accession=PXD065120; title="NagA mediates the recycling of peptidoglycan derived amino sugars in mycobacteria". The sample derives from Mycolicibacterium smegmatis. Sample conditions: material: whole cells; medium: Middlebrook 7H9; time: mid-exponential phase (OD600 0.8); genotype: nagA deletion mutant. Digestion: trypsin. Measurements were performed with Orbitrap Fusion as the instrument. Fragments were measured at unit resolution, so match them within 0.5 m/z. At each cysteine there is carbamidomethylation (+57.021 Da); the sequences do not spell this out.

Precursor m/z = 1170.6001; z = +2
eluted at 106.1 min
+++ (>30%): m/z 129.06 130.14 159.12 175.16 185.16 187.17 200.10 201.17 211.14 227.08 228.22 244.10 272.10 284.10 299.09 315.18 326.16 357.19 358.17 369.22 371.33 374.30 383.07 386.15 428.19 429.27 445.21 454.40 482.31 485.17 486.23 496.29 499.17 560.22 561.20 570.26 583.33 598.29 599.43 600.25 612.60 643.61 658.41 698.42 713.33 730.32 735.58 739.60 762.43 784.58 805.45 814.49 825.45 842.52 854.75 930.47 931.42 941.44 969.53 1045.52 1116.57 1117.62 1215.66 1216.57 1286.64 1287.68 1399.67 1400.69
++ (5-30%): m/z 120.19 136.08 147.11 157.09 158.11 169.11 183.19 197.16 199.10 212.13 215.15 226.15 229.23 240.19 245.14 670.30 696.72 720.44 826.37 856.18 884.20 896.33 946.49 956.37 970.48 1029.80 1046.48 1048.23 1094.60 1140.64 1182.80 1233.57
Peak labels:
445.21  y5
560.22  y6
1116.57  y12
499.17  b5
1286.64  y14
428.19  b4
730.32  y8
374.30  y4
930.47  y10
1287.68  y14 isotope
299.09  b3
1117.62  y12 isotope
1045.52  y11
561.20  y6 isotope
1399.67  y15
713.33  b7
129.06  y1-H2O
598.29  b6
931.42  y10 isotope
1215.66  y13
185.16  b2
814.49  y17(2+)
1400.69  y15 isotope
941.44  b9
157.09  a2
1046.48  y11 isotope
147.11  y1
Interpretation: ALNEAVDEVIAVADAEGIDAGAVK
Confidence: confident
Runners-up: none
Monoisotopic mass: 2339.1856 Da; Precursor mass error: +0.0 ppm; Backbone bonds with an ion: 17 of 23; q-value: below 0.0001; Neutral mass: 2339.186 Da